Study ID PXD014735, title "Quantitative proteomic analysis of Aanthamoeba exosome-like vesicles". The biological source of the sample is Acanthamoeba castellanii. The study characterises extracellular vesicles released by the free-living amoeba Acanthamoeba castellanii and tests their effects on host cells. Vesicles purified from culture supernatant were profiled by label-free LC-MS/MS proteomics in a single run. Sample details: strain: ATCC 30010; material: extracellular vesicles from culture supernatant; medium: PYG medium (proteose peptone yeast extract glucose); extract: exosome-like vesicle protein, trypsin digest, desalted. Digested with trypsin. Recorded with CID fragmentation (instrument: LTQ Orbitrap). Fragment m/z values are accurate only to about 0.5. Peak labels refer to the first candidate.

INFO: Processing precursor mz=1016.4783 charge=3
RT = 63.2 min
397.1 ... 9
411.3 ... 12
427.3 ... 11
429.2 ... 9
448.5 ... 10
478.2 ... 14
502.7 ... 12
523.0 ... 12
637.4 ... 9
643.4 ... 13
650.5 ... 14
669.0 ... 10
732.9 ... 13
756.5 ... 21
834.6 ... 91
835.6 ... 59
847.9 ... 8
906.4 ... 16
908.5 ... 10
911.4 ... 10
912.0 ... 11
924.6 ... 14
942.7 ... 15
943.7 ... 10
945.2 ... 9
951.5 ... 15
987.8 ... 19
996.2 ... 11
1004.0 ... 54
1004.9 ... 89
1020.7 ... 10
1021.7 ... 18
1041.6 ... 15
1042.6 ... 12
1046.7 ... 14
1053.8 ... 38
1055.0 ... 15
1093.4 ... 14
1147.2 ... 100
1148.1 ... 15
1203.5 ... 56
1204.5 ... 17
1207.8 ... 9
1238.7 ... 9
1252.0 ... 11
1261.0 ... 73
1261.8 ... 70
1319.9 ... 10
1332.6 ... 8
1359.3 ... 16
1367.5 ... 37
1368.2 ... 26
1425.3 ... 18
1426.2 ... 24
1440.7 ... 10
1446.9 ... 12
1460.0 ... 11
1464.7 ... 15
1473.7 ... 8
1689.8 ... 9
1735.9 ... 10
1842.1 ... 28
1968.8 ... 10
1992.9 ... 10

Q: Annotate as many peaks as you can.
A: 834.6 (y7), 1020.7 (y8 +W), 1464.7 (y11 +EEW), 732.9 (y11^2), 911.4 (y14^2 +ELD), 1004.0 (y16^2 +GQ), 1053.8 (y17^2 +V), 1203.5 (y19^2 +LW), 1261.0 (y20^2 +D), 1367.5 (y22^2 +DV), 1425.3 (y23^2 +D), 1473.7 (y24^2 +P), 429.2 (b4), 643.4 (b6 +VD), 756.5 (b7 +L), 942.7 (b8 +W), 1041.6 (b9 +V), 1842.1 (b16), 1446.9 (y11-H2O), 411.3 (b4-H2O), 924.6 (b8-H2O), 835.6 (y7 isotope), 943.7 (b8 isotope)

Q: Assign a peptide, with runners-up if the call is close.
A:
1. TPDDVDLWVGQELDEEWWPNTHIPR (0.99)

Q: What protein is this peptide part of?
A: linoleate 8R-lipoxygenase (ACA1_097600, L8GJT1), residues 572 to 596.

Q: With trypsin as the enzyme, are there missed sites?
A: No, none.